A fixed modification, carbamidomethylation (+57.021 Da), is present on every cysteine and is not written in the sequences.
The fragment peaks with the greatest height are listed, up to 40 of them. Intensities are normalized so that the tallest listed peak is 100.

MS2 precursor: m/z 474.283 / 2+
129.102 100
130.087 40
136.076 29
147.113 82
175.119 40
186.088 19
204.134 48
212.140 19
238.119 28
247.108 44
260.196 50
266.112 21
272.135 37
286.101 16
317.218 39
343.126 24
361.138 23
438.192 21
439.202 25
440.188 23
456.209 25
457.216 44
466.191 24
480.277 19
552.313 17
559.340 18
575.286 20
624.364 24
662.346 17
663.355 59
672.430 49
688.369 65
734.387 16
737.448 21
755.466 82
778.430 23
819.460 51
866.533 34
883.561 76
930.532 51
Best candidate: KM[+15.9949]IEGILK
Assignment confidence: 99%
Formula: C42H78N10O12S; Theoretical neutral mass: 946.5521 Da; Matched intensity: 39%; Backbone bonds with an ion: 6 of 7; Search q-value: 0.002; Measured neutral mass: 946.551 Da; Residues whose order the peaks leave open: E4-G5
Annotated peaks: y1-H2O = 129.10, y1-NH3 = 130.09, y1 = 147.11, b2-CH4SO = 212.14, y2 = 260.20, y5 = 559.34, b5 = 575.29, y6 = 672.43, b6 = 688.37, y7-CH4SO = 755.47, y7 = 819.46

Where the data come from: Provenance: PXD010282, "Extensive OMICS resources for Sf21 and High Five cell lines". Species in the dataset: Spodoptera frugiperda and Trichoplusia ni. enzyme=trypsin. The peak lists were processed by MaxQuant, which moves fragments of known charge to their 1+ m/z.